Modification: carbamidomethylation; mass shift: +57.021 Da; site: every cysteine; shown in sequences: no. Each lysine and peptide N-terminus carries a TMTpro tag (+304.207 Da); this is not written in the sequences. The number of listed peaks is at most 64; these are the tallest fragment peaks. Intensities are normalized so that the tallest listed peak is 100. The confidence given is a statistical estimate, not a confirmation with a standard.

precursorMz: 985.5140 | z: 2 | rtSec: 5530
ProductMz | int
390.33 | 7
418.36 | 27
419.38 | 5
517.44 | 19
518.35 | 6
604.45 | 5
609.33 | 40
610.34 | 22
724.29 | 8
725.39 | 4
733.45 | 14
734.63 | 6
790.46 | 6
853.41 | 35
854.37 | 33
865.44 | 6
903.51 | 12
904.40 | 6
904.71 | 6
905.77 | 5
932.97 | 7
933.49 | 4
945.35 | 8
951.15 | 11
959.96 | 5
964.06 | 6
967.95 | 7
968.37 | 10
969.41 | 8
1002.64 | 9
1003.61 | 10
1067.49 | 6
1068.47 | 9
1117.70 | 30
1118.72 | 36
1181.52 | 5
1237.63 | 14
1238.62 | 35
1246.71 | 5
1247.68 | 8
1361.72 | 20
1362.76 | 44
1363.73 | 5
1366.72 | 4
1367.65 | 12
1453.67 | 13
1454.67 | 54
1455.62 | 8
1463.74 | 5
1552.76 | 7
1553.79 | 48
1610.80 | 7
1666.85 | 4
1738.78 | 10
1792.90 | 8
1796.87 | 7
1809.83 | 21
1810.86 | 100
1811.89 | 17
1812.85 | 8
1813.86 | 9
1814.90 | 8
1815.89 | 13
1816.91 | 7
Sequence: LVSEGLVDEDTFWR [high]
Modifications: only the fixed ones
Molecular formula: C83[13C]7H137N19[15N]2O28
Error: +0.9 ppm
Matched intensity: 34%
Cleavages seen: 10 of 13
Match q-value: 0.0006
From protein: Desferrioxamine E biosynthesis protein DesD, Siderophore synthetase superfamily, group C, Siderophore synthetase component, ligase (KY5_2924, A0A291Q8I5)
Residues: 508-521
Taxon: Streptomyces formicae
Neutral mass: 1969.013 Da
Residues the ladder does not order: T11-R14
Peak annotations:
- 609.33: y4
- 724.29: y5
- 853.41: y6
- 968.37: y7
- 1067.49: y8
- 1237.63: y10
- 1366.72: y11
- 1453.67: y12
- 1552.76: y13
- 418.36: b1
- 517.44: b2
- 604.45: b3
- 733.45: b4
- 790.46: b5
- 903.51: b6
- 1002.64: b7
- 1117.70: b8
- 1246.71: b9
- 1361.72: b10
- 390.33: a1
- 419.38: b1 isotope
- 518.35: b2 isotope
- 725.39: y5 isotope
- 734.63: b4 isotope
- 904.40: b6 isotope

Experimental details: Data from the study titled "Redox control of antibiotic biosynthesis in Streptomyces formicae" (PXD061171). In terms of species, the sample is from Streptomyces formicae. The sample: material: whole-cell biomass; medium: SFM agar; time: 5 days growth. Digestion of the proteins employed trypsin. Instrument: Orbitrap Eclipse, CID. Fragment tolerance: 0.5 m/z.